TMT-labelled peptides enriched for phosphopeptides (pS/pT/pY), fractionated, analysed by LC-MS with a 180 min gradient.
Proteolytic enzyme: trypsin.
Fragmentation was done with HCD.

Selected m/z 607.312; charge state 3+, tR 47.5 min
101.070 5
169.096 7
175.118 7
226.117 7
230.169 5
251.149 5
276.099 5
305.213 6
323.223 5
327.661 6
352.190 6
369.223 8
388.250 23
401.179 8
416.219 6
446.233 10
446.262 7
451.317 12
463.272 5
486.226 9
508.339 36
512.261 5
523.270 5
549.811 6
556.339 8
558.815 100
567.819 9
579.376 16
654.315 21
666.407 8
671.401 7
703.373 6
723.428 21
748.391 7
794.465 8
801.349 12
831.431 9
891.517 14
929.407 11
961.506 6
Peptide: [TMTpro]-T[Phospho]PAM[Oxidation]QPAGSAGK[TMTpro]
Certainty: high, 99%
Other possibilities: none close
PTMs: a TMTpro tag on the N-terminus, phosphorylation on T1, oxidation on M4 and a TMTpro tag on K12 | Elemental formula: C62[13C]14H129N16[15N]4O26PS | Theoretical neutral mass: 1818.9196 Da | Matched intensity: 49% | Residues the ladder does not order: P2-A3
Fragment assignments:
101.070 5 imm. Q
169.096 7 internal PA
175.118 7 ?
226.117 7 internal QP
230.169 5 ?
251.149 5 ?
276.099 5 internal M[Oxidation]Q
305.213 6 cleaved tag
323.223 5 ?
327.661 6 ?
352.190 6 ?
369.223 8 ?
388.250 23 ?
401.179 8 ?
416.219 6 ?
446.233 10 ?
446.262 7 y7 2+
451.317 12 y1
463.272 5 ?
486.226 9 b1
508.339 36 y2
512.261 5 ?
523.270 5 ?
549.811 6 ?
556.339 8 b3-H3PO4
558.815 100 ?
567.819 9 ?
579.376 16 y3
654.315 21 b3
666.407 8 y4
671.401 7 ?
703.373 6 b4-H3PO4
723.428 21 y5
748.391 7 ?
794.465 8 y6
801.349 12 b4
831.431 9 b5-H3PO4
891.517 14 y7
929.407 11 b5
961.506 6 ?